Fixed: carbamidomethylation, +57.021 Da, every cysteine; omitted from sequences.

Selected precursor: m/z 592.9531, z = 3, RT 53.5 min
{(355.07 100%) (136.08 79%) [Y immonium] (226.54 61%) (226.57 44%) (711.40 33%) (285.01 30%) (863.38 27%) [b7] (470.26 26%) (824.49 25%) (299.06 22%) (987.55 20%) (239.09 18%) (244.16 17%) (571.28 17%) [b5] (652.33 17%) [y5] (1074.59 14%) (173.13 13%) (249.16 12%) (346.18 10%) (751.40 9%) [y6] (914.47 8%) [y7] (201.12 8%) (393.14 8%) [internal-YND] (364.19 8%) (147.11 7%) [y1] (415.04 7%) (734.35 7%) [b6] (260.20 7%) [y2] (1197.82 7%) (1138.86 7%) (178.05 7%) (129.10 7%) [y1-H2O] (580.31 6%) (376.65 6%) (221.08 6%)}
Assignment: LREGDYEYVYNDIK, probability 0.99
From protein: Deoxyribose-phosphate aldolase (deoC, A0A1M7RTX6); Protein's organism: Fervidobacterium gondwanense; Observed mass: 1775.837 Da; Residues whose order the peaks leave open: L1-D5, Y10-D12

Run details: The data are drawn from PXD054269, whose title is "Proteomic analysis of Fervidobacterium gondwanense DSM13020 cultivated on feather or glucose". Taxon: Fervidobacterium gondwanense DSM 13020. The sample: strain: DSM 13020; genome: CP126501. Protease: trypsin. Source instrument: Orbitrap Exploris 480.